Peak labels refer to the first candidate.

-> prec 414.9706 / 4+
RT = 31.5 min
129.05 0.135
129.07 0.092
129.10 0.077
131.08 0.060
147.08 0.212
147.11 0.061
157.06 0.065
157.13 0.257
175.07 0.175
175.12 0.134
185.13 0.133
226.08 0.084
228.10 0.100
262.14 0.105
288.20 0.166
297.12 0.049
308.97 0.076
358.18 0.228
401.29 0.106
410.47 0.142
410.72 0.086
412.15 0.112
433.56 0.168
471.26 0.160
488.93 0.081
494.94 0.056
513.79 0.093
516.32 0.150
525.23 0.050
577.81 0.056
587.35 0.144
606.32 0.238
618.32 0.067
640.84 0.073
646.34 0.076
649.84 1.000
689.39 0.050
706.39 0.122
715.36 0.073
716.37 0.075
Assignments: {"129.10": "y1-H2O", "147.08": "a2", "147.11": "y1", "157.06": "b2-H2O", "157.13": "int AL-CO", "175.07": "b2", "185.13": "int AL", "228.10": "b3-H2O", "262.14": "y2", "410.47": "parent-H2O^4", "410.72": "parent-H2O^4 M+1", "433.56": "y12^3", "471.26": "y13^3", "494.94": "y14^3", "513.79": "y9^2", "577.81": "y10^2", "606.32": "y11^2", "640.84": "y12-H2O^2", "649.84": "y12^2", "689.39": "y6", "706.39": "y13^2"}
Leading candidate: SSALSGQSHLAIKDDK
Posterior probability: 99%
PTMs: none
Theoretical neutral mass: 1655.8479 Da
Mass error: +3.3 ppm
From protein: Transducin-like enhancer protein 1 (TLE1, Q04724)
Protein positions: 168-183
Order not shown by the fragments: S8-L10, A11-D14

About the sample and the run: The origin of the sample is Homo sapiens. The technique used to fragment the peptides was HCD.